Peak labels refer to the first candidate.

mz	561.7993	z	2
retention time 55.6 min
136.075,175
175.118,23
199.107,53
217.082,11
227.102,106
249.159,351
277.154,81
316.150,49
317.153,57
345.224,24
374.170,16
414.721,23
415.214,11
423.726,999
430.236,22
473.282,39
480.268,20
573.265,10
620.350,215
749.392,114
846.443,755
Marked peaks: [(175.118, "y1 +R"), (345.224, "y3 +AV"), (473.282, "y4 +Q"), (620.350, "y5 +F"), (749.392, "y6 +E"), (846.443, "y7 +P"), (423.726, "y7++"), (480.268, "y8++ +L"), (277.154, "b2 +YL"), (414.721, "y7-H2O++"), (415.214, "y7-NH3++"), (249.159, "a2"), (199.107, "internal PE-CO"), (227.102, "internal PE"), (374.170, "internal PEF"), (573.265, "internal PEFQA"), (136.075, "Y immonium")]
Likeliest peptide: YLPEFQAVR
Probability: 0.99
Modifications: none
Molecular formula: C53H79N13O14
Monoisotopic mass: 1121.5869 Da
Explained intensity: 96%
Cleavages seen: 7 of 8
Observed mass: 1121.584 Da
Residues the ladder does not order: A7-V8

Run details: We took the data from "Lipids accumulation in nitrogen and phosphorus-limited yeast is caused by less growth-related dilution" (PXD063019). Species listed for the study: Yarrowia lipolytica and Rhodotorula toruloides. The sample: strain: IFO0880; material: cells; method: label-free data-dependent acquisition, Orbitrap Fusion Lumos. enzyme=trypsin. Precursors were fragmented using HCD.